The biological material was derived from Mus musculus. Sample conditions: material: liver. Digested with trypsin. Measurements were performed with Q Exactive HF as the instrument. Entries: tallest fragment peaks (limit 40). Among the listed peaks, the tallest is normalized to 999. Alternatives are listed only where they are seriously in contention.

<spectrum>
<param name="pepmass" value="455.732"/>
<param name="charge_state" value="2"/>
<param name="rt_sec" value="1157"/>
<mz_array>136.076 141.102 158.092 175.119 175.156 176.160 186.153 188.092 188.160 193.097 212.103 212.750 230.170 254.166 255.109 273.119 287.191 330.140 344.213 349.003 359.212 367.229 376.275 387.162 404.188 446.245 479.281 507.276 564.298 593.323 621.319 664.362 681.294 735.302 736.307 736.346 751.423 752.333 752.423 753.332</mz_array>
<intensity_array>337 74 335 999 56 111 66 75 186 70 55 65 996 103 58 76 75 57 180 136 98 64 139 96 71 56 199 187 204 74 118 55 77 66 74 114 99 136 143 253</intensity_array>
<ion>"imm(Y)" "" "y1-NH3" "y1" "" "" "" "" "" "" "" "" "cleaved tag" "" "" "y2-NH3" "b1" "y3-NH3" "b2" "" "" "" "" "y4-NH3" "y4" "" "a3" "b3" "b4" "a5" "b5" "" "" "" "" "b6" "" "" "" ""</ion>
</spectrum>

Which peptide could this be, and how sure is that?
(tmt)-GGYGGDR
Est. probability: 99%

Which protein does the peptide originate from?
TAF15 RNA polymerase II, TATA box binding protein (TBP)-associated factor (Taf15, Q8BQ46), residues 414 to 420.

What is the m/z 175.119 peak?
The peak at m/z 175.119 is assigned to y1, which represents the last residue (R), charge 1+.

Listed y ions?
y1 and y4.